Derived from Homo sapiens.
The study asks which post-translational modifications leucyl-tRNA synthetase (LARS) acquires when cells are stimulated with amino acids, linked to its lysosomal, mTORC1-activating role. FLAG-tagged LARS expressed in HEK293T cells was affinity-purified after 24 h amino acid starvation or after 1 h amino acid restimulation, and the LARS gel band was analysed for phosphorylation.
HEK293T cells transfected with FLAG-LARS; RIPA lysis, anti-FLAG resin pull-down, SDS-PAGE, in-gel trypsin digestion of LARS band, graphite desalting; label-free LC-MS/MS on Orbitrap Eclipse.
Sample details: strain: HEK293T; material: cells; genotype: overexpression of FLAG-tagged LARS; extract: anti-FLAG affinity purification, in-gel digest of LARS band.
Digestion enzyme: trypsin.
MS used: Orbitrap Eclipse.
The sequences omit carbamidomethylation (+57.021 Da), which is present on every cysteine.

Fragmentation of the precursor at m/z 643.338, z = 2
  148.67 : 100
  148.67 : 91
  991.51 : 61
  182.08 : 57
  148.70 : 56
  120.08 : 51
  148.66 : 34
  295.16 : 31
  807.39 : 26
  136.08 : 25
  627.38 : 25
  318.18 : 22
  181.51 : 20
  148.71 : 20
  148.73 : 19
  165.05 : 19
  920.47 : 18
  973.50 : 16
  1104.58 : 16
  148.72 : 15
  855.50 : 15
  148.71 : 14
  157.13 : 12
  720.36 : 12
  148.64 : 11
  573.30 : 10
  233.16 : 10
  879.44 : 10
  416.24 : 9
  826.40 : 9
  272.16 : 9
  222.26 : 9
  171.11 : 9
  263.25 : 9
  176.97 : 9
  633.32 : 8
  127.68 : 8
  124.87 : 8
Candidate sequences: {"SKDELFSIALY": 0.99}
Modifications: none
Share of listed intensity explained: 36%
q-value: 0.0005
Organism: Homo sapiens
Precursor neutral mass: 1284.661 Da
Order taken from the database: S1-F6
Labelled peaks: 120.08 [F immonium], 136.08 [Y immonium], 182.08 [y1], 272.16 [int SIA], 295.16 [y2], 720.36 [b6], 807.39 [b7], 920.47 [b8], 973.50 [b9-H2O], 991.51 [b9], 1104.58 [b10]